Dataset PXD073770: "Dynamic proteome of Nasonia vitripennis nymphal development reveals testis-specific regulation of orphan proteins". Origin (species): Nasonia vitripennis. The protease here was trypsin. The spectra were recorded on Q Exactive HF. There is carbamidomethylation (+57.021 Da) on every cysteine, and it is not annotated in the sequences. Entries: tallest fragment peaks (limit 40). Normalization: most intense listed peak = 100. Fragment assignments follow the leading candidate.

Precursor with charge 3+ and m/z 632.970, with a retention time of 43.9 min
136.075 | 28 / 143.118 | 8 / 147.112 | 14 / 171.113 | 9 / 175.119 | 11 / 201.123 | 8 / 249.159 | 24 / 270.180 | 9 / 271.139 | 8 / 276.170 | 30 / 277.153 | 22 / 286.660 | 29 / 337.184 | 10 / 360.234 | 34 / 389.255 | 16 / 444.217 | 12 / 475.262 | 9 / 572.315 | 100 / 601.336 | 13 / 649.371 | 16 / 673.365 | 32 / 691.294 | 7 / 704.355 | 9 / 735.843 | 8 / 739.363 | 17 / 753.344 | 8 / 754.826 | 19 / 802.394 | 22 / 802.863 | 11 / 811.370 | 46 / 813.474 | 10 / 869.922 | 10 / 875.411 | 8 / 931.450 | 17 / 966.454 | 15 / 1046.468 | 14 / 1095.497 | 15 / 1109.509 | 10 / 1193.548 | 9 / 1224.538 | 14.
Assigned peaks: 143.118 = int LG-CO | 147.112 = y1 | 171.113 = int LG | 276.170 = b2 | 286.660 = y5 2+ | 337.184 = y6 2+ | 360.234 = y3 | 389.255 = b3 | 475.262 = y4 | 572.315 = y5 | 673.365 = y6 | 704.355 = b6 | 754.826 = y13 2+ | 802.394 = y7 | 802.863 = y14-NH3 2+ | 811.370 = y14 2+ | 875.411 = y15 2+ | 931.450 = y8 | 966.454 = b8 | 1046.468 = y9 | 1095.497 = b9 | 1193.548 = y10 | 1224.538 = b10
Call: FKLGEEFDEETPDGRK - high, 99%
Elemental formula: C83H125N21O30
Theoretical neutral mass: 1895.8901 Da
Explained intensity: 69%
Organism: Nasonia vitripennis
Observed mass: 1895.888 Da